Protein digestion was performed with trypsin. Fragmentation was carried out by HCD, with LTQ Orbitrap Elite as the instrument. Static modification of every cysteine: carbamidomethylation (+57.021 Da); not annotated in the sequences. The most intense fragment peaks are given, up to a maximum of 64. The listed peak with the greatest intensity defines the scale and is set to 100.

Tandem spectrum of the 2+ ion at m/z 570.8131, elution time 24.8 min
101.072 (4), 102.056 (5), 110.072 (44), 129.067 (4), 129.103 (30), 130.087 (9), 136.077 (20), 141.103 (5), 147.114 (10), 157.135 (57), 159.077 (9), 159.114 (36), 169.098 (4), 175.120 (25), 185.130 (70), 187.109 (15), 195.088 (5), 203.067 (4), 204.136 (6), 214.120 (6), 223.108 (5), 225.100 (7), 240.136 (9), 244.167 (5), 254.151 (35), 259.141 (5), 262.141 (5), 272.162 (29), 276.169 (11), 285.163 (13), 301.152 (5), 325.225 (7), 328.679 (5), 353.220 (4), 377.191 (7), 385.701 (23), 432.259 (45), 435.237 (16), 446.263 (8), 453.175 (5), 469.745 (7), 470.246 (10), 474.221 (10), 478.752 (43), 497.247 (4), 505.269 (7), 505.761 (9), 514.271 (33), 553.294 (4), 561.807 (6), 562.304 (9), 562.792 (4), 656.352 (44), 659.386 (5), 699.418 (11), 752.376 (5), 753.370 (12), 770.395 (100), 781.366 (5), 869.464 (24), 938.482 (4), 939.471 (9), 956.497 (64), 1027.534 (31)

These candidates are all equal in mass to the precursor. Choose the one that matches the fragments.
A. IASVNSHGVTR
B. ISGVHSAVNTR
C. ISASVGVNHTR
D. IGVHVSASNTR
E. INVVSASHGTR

IASVNSHGVTR, labeled A. Per candidate, the matched b and y ions number 16 for A, 4 for B, 7 for C, 4 for D and 5 for E.

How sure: high
Matched peaks:
imm(H)	110.072
a2	157.135
int. AS	159.077
int. SV-28	159.114
int. SV-18	169.098
y1	175.120
b2	185.130
int. SV	187.109
int. HG	195.088
int. VN	214.120
int. SH	225.100
a3	244.167
b3-18	254.151
y2-17	259.141
b3	272.162
y2	276.169
y5^2	285.163
int. SVN	301.152
y6^2	328.679
b4-18	353.220
y7-17^2	377.191
y7^2	385.701
y4	432.259
y8^2	435.237
y9-18^2	469.745
y9^2	478.752
y10-18^2	505.269
y10-17^2	505.761
y10^2	514.271
parent-18^2	561.807
parent-17^2	562.304
y6	656.352
y7-17	753.370
y7	770.395
y8	869.464
y9-18	938.482
y9-17	939.471
y9	956.497
y10	1027.534